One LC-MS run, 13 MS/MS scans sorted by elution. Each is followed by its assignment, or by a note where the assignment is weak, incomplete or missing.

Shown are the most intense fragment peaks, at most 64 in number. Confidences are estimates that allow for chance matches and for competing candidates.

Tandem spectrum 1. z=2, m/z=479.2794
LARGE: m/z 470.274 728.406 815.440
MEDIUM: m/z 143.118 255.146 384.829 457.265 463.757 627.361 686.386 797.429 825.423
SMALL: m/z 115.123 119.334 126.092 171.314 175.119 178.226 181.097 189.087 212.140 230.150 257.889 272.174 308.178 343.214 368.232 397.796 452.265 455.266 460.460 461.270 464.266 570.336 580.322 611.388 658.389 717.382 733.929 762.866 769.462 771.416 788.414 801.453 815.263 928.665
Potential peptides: no confident match

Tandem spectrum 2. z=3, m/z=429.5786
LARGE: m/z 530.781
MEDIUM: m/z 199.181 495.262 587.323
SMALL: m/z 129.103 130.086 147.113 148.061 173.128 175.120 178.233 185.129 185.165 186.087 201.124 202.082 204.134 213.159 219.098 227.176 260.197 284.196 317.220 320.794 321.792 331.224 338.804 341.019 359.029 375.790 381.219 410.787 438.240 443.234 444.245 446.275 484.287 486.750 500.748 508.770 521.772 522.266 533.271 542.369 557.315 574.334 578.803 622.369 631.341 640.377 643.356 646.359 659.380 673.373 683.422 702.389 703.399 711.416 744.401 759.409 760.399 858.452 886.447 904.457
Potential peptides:
* LIANNTTVERR: almost certain
Monoisotopic mass: 1285.7102 Da | Explained intensity: 62% | Bond coverage: 7 of 10
Explained peaks:
530.781 y9++
199.181 a2
587.323 y10++
495.262 y8++
175.120 y1
522.266 y9-NH3++
331.224 y2
227.176 b2
643.356 y5-NH3
744.401 y6-NH3
858.452 y7-NH3
438.240 y7++
521.772 y9-H2O++
186.087 AN internal
201.124 TV internal
443.234 y3-NH3
173.128 TV-CO internal
381.219 y6++
486.750 y8-NH3++
185.129 IA internal

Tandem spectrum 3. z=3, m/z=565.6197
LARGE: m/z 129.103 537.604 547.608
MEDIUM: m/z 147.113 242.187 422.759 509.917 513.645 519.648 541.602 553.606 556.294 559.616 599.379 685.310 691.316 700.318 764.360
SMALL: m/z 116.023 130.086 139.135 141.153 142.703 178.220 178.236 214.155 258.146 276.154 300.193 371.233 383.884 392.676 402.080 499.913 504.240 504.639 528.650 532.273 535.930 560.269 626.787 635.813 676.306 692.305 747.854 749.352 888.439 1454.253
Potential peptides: no confident match

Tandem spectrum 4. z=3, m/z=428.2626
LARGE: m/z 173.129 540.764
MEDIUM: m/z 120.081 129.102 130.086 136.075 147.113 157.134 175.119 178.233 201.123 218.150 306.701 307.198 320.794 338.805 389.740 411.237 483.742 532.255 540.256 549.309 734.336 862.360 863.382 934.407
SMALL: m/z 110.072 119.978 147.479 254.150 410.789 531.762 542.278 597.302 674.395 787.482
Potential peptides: unidentified

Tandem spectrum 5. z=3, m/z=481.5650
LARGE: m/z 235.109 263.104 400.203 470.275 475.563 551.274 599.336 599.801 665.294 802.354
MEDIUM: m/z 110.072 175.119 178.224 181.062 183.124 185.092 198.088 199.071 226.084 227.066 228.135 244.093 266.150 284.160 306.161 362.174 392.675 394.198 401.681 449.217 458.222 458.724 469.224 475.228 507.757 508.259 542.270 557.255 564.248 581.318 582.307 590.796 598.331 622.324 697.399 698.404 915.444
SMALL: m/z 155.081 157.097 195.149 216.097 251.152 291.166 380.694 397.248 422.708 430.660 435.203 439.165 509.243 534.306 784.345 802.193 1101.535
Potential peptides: unassigned
Part of the spectrum fits: QDPSVLHTEEMR [z=3] - y1 175.119, b2 244.093, y2 306.161, y3 435.203, y4 564.248, y5 665.294, y6 802.354, y9 1101.535

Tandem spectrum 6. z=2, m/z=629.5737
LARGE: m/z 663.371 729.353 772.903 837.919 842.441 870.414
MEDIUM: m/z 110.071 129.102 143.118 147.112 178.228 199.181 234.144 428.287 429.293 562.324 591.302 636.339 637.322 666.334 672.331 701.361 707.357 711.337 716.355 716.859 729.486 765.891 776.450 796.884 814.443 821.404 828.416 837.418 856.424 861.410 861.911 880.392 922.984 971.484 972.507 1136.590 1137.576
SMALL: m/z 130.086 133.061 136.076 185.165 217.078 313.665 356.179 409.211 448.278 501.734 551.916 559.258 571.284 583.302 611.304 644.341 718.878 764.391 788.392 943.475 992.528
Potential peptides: none found

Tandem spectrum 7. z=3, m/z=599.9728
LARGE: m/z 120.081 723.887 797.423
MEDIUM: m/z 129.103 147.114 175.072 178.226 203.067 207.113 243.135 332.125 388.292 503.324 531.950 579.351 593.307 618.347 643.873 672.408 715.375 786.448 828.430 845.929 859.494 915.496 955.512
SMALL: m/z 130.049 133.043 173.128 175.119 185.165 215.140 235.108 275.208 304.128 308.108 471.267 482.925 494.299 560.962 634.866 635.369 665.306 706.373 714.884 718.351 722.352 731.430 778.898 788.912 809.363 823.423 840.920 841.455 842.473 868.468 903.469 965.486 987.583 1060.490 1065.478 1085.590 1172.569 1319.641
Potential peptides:
* EEQLSLKSNHEQEVK: less likely
Explained peaks:
129.103 y1-H2O
147.114 y1
243.135 y4-H2O++
915.496 b8
828.430 b7
706.373 y12++

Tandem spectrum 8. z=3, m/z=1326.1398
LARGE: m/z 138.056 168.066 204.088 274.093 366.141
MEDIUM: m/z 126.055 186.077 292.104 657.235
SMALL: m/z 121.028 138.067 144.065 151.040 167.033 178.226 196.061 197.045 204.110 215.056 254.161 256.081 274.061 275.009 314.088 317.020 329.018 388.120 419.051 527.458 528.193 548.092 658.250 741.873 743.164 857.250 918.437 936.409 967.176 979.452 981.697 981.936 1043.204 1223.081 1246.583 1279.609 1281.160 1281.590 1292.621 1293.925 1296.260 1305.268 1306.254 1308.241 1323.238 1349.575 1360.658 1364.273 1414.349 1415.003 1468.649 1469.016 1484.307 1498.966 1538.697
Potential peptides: no confident match

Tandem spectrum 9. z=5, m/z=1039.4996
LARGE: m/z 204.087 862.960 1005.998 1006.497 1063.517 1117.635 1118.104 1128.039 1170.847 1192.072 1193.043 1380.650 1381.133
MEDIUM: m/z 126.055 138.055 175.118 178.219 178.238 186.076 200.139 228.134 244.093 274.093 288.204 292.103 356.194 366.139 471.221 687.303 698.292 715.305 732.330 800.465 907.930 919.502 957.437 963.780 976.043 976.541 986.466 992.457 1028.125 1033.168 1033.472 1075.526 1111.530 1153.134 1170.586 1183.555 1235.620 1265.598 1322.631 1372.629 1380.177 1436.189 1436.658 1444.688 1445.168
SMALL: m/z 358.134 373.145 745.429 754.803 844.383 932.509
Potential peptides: unassigned

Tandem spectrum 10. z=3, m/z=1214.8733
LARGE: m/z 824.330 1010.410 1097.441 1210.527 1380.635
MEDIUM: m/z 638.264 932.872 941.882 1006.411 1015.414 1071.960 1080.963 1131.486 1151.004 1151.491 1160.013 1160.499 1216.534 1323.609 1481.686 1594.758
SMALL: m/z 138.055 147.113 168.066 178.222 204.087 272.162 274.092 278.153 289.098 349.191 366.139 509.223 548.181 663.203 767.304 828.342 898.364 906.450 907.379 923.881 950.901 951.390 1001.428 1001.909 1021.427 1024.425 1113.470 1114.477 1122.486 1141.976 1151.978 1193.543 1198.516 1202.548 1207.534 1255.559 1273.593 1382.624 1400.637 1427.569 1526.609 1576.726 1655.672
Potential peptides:
* DSC[Carbamidomethyl]QGDSGGPHVTEVEGTSFLTGIISWGEEC[Carbamidomethyl]AMK at M+1: highly likely
Monoisotopic mass: 3640.5756 Da | Explained intensity: 81% | Bond coverage: 21 of 33
Explained peaks:
1097.441 y9
1210.527 y10
824.330 y7
1010.410 y8
1380.635 y12
1481.686 y13
1151.004 b23-H2O++
1015.414 b20-H2O++
1131.486 b22++
1080.963 b21++
1323.609 y11
1151.491 b23-NH3++
1216.534 b24++
941.882 b19-H2O++
1160.013 b23++
638.264 y5
1071.960 b21-H2O++
1594.758 y14
509.223 y4
767.304 y6
1024.425 b20++
1526.609 b15
1207.534 b24-H2O++
1655.672 b16
1122.486 b22-H2O++
907.379 b18++
349.191 y3
950.901 b19++
278.153 y2
1427.569 b14
898.364 b18-H2O++
828.342 b16++
272.162 LTG internal
147.113 y1
1576.726 y14-H2O
548.181 b5
663.203 b6
1400.637 b27-H2O++
289.098 C[Carbamidomethyl]Q internal

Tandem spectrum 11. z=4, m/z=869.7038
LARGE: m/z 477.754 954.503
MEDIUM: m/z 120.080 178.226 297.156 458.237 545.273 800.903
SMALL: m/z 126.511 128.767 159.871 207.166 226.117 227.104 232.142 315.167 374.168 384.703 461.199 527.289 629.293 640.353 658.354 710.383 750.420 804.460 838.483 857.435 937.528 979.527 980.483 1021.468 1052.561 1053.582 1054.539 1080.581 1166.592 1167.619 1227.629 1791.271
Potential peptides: unknown

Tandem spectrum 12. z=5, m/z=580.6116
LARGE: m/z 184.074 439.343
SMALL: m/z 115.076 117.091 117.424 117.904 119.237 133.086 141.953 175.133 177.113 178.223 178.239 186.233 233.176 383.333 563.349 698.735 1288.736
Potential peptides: unidentified

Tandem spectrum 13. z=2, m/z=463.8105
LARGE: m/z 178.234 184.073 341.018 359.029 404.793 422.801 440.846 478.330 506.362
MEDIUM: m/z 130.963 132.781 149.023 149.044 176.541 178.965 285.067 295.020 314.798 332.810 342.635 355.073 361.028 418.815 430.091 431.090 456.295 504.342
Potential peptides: not identified

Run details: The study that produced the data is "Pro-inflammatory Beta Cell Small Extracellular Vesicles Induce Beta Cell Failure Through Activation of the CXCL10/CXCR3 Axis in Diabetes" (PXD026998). Material from Mus musculus was analysed. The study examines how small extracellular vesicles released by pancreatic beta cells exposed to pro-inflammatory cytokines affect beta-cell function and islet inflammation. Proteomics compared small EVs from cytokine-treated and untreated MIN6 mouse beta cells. Recorded for this sample: strain: MIN6; material: small extracellular vesicles from beta cells; treatment: pro-inflammatory cytokines. Digestion: trypsin. The measurements used Orbitrap Fusion Lumos as the mass spectrometer and HCD for fragmentation.